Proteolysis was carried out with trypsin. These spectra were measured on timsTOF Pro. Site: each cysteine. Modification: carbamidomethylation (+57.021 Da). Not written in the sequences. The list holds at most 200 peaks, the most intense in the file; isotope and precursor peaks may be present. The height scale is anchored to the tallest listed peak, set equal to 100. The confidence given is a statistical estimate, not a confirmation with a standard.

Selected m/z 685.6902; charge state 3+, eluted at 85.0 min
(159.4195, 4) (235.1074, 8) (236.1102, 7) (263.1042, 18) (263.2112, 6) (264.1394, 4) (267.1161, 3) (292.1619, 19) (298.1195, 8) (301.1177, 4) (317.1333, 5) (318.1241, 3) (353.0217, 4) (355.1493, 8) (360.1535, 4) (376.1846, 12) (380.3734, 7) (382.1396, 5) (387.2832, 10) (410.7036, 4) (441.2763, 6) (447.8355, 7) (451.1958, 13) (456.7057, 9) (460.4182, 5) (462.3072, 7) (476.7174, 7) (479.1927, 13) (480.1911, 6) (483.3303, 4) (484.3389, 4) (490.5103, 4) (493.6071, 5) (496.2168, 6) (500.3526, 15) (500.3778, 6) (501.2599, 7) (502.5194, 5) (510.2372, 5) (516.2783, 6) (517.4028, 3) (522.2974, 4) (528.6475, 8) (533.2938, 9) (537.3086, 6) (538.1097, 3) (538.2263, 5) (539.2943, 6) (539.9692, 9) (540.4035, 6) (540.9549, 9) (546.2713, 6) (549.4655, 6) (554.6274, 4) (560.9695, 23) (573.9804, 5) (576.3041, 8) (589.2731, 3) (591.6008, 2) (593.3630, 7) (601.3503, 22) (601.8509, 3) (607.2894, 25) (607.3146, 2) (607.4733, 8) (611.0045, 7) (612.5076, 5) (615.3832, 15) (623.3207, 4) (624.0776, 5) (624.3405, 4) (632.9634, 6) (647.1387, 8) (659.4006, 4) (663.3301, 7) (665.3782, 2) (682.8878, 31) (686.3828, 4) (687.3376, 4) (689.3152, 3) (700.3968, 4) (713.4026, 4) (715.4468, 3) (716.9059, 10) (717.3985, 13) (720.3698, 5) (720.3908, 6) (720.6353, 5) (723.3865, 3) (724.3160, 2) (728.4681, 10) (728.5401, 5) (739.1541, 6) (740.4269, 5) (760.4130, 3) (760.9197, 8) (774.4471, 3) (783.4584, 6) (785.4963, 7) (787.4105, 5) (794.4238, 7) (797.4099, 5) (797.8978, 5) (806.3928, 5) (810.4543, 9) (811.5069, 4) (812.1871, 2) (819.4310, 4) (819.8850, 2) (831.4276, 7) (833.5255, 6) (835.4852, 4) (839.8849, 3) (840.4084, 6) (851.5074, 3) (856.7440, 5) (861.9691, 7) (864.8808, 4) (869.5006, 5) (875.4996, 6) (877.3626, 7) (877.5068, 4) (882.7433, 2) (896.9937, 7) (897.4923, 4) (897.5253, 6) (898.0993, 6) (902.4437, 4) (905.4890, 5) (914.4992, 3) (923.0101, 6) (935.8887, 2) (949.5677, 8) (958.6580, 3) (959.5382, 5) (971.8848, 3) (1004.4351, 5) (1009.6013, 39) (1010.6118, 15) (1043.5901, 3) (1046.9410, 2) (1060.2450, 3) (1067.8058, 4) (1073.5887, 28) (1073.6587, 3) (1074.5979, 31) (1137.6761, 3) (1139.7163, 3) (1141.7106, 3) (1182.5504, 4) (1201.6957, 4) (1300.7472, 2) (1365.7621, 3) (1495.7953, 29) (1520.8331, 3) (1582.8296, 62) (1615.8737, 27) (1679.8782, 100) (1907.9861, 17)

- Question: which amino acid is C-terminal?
  R, arginine.

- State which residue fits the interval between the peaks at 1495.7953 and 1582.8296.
  The gap equals 87.0343 and corresponds to serine (S), which has a residue mass of 87.0320.

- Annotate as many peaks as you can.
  {"235.11": "a2", "263.10": "b2", "376.18": "b3", "382.14": "internal-SMY", "479.19": "internal-PSMY", "483.33": "y4-17", "500.35": "y4", "510.24": "internal-SMYK", "537.31": "y9(2+)", "601.35": "y10(2+)", "601.85": "y10(2+) iso1", "607.29": "internal-PSMYK", "615.38": "y5", "682.89": "y11(2+)", "687.34": "internal-PTM[Oxidation]LDL", "728.47": "y6", "811.51": "y7-64", "831.43": "y14-18(2+)", "875.50": "y7", "896.99": "y15(2+)", "897.49": "y15(2+) iso1", "959.54": "y8-17", "1009.60": "y9-64", "1010.61": "y9-64 iso1", "1073.59": "y9", "1074.60": "y9 iso1", "1201.70": "y10", "1495.80": "y12", "1582.83": "y13", "1615.87": "y14-64", "1679.88": "y14", "1907.99": "y16"}

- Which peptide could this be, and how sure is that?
  FDLPSMYKPTM[Oxidation]LDLVLR, 99%

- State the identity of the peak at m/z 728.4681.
  m/z 728.4681 represents y6, namely the last 6 residues (LDLVLR), charge 1+.

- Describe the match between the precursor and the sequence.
  Against the calculated m/z of 685.6933, the error is -4.5 ppm.

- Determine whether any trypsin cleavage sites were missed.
  Count: 0.